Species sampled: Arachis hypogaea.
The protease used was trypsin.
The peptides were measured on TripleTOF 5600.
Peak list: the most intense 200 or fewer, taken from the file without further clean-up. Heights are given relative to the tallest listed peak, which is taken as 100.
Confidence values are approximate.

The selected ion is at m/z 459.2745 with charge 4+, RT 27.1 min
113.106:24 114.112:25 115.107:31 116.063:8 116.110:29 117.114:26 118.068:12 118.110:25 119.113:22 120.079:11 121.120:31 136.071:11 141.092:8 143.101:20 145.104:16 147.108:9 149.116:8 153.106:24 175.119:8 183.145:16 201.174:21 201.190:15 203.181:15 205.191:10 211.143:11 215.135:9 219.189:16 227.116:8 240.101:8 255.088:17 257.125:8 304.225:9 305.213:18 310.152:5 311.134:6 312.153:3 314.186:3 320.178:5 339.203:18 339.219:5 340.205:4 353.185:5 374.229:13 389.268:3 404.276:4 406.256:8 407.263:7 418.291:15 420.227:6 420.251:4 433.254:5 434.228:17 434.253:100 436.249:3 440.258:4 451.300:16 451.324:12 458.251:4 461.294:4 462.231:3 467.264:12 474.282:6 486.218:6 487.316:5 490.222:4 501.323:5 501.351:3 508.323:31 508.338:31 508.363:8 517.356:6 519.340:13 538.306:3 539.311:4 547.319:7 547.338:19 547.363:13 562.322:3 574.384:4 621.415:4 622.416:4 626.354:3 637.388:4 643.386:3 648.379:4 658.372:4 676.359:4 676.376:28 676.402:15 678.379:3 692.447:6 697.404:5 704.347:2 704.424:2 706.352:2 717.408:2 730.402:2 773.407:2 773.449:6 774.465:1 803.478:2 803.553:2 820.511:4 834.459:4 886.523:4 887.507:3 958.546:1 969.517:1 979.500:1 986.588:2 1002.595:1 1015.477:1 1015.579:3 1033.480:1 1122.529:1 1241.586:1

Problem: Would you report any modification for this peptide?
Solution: Yes, as follows: an iTRAQ 8-plex tag on the N-terminus and an iTRAQ 8-plex tag on K11.

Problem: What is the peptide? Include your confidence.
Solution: [iTRAQ8plex]-EIEPLQQALGK[iTRAQ8plex] (confidence 0.99)

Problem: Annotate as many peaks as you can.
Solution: 113.11 -> tag reporter, 114.11 -> tag reporter, 115.11 -> tag reporter, 116.11 -> tag reporter, 117.11 -> tag reporter, 118.11 -> tag reporter, 119.11 -> tag reporter, 121.12 -> tag reporter, 305.21 -> whole tag, 339.20 -> internal PLQ, 340.21 -> internal PLQ iso1, 406.26 -> a1, 434.25 -> b1, 451.32 -> y1, 508.34 -> y2, 519.34 -> a2, 547.34 -> b2, 621.42 -> y3, 648.38 -> a3, 658.37 -> b3-H2O, 676.38 -> b3, 692.45 -> y4, 773.45 -> b4, 803.48 -> y5-NH3, 820.51 -> y5, 886.52 -> b5

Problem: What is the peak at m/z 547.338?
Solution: The peak at m/z 547.338 is b2: the first 2 residues (EI), charge 1+.

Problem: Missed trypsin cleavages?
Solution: No missed sites.

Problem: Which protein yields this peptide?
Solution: Proton pump-interactor (Ahy_B08g092608, A0A444Y454), residues 153 to 163; number of other genes with the same peptide: 3.